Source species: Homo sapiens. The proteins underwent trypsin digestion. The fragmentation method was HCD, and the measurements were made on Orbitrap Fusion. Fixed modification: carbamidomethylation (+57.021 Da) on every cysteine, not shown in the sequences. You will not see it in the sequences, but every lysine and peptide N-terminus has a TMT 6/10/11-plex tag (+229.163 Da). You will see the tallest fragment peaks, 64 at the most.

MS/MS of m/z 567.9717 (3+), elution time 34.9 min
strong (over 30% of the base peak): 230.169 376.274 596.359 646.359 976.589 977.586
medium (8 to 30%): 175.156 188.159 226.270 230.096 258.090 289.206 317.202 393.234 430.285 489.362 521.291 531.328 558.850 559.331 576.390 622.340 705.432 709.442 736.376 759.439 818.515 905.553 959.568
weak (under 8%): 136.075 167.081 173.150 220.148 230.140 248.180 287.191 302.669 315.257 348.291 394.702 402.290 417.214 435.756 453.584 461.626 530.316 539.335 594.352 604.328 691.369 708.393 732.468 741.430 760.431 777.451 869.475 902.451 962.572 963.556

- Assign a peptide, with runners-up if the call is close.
  YQTNPCIGYK
Estimated confidence: 99%

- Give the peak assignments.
  376.274: y1; 539.335: y2; 596.359: y3; 709.442: y4; 869.475: y5; 393.234: b1; 521.291: b2; 622.340: b3; 736.376: b4; 604.328: b3-H2O; 594.352: a3; 136.075: imm. Y; 230.169: tag ion

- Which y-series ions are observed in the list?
  y1, y2, y3, y4 and y5.

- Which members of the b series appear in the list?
  b1, b2, b3 and b4.

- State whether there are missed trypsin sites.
  No, none.

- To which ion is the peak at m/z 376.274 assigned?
  m/z 376.274 corresponds to y1, i.e. the last residue (K), charge 1+.